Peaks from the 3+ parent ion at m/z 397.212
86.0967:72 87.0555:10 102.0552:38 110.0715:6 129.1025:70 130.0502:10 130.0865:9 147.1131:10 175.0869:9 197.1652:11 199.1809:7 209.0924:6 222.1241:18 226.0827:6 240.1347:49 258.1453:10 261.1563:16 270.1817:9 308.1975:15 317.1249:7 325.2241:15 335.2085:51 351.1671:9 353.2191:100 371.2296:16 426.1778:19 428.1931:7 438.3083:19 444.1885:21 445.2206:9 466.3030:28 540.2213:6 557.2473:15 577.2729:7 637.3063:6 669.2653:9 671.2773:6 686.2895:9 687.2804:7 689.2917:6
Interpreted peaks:
147.1131,y1+ +K
261.1563,y2+ +N
577.2729,y4+ +NW[Oxidation]
258.1453,b2+ +EK
371.2296,b3+ +L
129.1025,y1-H2O+
130.0865,y1-NH3+
445.2206,y3-H2O+
689.2917,y5-NH3+
240.1347,b2-H2O+
353.2191,b3-H2O+
466.3030,b4-H2O+
102.0552,a1+
317.1249,int(NW[Oxidation])
86.0967,imm. L/I
87.0555,imm. N
Leading candidate: EKLLENW[Oxidation]NK (confident, 99%)
PTMs: oxidation on W7; Formula: C53H84N14O17; Calculated mass: 1188.6139 Da; Share of listed intensity explained: 61%; Residues the ladder does not order: E1-K2, L4-E5, N6-W7

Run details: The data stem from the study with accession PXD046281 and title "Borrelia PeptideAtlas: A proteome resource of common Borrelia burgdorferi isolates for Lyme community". The sample analysed here came from Borreliella burgdorferi. Conditions of this sample: run type: fraction series; strain: B31-5A4; extract: total proteome, high pH reversed-phase fractionation; fraction: fraction 2.